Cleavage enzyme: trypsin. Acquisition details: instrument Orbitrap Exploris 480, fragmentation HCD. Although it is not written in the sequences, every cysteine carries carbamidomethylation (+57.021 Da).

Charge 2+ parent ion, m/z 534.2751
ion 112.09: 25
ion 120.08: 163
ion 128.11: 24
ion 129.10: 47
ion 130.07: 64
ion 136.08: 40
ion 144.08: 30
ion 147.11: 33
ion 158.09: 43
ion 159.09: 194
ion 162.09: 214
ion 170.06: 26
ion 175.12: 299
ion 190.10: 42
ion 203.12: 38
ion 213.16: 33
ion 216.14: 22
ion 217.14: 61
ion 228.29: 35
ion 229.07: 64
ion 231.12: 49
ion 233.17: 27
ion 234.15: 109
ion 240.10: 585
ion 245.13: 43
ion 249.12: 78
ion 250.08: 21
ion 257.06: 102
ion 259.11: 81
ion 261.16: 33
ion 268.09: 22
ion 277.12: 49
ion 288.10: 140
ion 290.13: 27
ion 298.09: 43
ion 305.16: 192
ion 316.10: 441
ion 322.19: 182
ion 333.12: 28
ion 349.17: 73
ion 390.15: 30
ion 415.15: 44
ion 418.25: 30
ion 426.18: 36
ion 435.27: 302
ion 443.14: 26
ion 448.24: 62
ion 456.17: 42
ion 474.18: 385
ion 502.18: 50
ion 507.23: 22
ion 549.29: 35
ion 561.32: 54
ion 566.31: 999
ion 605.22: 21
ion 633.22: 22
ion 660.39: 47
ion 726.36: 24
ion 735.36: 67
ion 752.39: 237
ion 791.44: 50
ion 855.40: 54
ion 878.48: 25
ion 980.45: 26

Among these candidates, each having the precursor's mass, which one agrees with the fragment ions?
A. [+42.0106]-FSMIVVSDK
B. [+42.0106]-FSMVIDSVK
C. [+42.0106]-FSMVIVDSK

Answer: C ([+42.0106]-FSMVIVDSK). Match counts for b and y ions: 7 for A, 8 for B and 10 for C.

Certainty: 0.85
Annotated peaks: 147.11 -> y(1) +K | 234.15 -> y(2) +S | 349.17 -> y(3) +D | 448.24 -> y(4) +V | 561.32 -> y(5) +I | 660.39 -> y(6) +V | 791.44 -> y(7) +M | 878.48 -> y(8) +S | 277.12 -> b(2) +[+42.0106]-FS | 507.23 -> b(4) +MV | 129.10 -> y(1)-H2O | 216.14 -> y(2)-H2O | 322.19 -> y(6)-NH3^2 | 259.11 -> b(2)-H2O | 390.15 -> b(3)-H2O | 162.09 -> a(1) | 249.12 -> a(2) | 120.08 -> F immonium